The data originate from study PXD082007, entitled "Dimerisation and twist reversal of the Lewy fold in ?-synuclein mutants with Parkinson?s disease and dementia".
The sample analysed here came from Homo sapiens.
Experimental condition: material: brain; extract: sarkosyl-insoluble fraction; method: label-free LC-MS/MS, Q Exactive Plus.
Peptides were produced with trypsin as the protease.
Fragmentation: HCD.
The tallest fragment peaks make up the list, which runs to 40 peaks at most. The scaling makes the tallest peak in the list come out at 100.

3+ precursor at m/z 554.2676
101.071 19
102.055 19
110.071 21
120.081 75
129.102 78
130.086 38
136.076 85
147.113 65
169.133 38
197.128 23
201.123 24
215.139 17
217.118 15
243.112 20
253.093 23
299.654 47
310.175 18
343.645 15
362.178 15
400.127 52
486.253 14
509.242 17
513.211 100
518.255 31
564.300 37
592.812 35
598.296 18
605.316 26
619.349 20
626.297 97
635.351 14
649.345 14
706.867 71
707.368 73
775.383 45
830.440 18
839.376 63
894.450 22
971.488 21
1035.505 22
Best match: DHM(ox)LIPVSM(ox)SELEK, probability 0.99
PTMs: oxidation on M3 and oxidation on M9
Theoretical neutral mass: 1659.7848 Da
Backbone bonds with an ion: 8 of 13
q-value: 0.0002
Residues the ladder does not order: D1-H2, S8-M9, S10-E13
Peak assignments:
m/z 513.211: b4
m/z 626.297: b5
m/z 129.102: y1-H2O
m/z 147.113: y1
m/z 839.376: y7
m/z 400.127: b3
m/z 775.383: y7-CH4SO
m/z 130.086: y1-NH3
m/z 518.255: y9++
m/z 605.316: y5
m/z 253.093: b2
m/z 1035.505: y9
m/z 110.071: H immonium
m/z 102.055: E immonium
m/z 509.242: y9-H2O++
m/z 362.178: b6++
m/z 486.253: y9-CH4SO++